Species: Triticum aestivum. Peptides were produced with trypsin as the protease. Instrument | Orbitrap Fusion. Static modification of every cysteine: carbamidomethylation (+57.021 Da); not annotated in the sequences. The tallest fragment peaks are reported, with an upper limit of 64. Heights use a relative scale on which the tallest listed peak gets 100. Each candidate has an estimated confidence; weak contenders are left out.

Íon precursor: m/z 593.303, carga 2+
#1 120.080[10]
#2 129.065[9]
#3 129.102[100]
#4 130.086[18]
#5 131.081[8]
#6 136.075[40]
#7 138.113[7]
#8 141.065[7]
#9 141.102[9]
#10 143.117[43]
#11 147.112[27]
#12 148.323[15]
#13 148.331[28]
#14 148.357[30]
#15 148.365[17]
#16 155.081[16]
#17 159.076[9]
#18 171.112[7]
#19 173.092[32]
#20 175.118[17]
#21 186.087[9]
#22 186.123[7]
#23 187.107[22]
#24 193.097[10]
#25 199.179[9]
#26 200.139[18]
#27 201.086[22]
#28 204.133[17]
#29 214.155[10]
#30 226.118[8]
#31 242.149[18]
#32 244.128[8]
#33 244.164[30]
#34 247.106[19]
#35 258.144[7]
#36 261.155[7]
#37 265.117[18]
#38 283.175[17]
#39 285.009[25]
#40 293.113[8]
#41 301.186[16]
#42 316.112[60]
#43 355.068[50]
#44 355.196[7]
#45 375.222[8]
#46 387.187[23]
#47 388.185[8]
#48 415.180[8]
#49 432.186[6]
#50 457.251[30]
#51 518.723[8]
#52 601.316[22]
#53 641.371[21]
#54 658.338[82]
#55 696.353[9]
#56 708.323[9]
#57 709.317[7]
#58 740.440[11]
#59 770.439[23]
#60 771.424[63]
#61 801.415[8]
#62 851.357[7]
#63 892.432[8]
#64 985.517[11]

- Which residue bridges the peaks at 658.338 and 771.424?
  For a gap of 113.086, the match is leucine or isoleucine (L/I), with residue mass 113.084.

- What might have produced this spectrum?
  AEDVIGPEVEK
Probability: 99%

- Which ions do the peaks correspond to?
  129.102 is y1-H2O+, 130.086 is y1-NH3+, 147.112 is y1+, 173.092 is a2+, 201.086 is b2+, 258.144 is y2-H2O+, 316.112 is b3+, 375.222 is y3+, 387.187 is a4+, 415.180 is b4+, 601.316 is y5+, 658.338 is y6+, 771.424 is y7+, 892.432 is b9-H2O+, 985.517 is y9+
Probably mixed in: GRGGSTGYDNAVALPAGGR, charge 3, m/z 592.63; its peaks: 175.118 is y1+, 457.251 is y5+, 641.371 is y7+, 740.440 is y8+, 851.357 is b9+